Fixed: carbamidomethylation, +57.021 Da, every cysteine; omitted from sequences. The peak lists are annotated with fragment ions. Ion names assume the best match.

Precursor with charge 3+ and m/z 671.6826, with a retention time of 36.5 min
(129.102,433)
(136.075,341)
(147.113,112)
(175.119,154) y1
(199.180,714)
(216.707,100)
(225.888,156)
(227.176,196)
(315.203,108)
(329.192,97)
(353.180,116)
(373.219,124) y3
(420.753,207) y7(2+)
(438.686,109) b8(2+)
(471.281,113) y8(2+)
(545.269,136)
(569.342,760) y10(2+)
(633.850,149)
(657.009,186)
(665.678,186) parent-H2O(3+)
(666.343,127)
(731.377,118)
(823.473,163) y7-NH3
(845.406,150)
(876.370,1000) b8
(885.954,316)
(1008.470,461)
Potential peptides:
1) SRGESTEEPVTPITRPTR (confidence 0.90)
Formula: C83H141N27O31; Calculated mass: 2012.0287 Da; Backbone bonds with an ion: 5 of 17; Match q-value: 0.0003; Protein's organism: Solanum lycopersicum; Neutral mass: 2012.026 Da

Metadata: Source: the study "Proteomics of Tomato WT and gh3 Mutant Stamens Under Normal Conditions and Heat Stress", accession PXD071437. The analysed material came from Solanum lycopersicum. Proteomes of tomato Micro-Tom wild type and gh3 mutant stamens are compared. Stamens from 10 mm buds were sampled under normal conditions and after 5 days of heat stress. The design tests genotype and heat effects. Sample details: strain: Micro-Tom; material: stamens from 10 mm floral buds. Digestion protease: trypsin. Analysis was carried out on Q Exactive.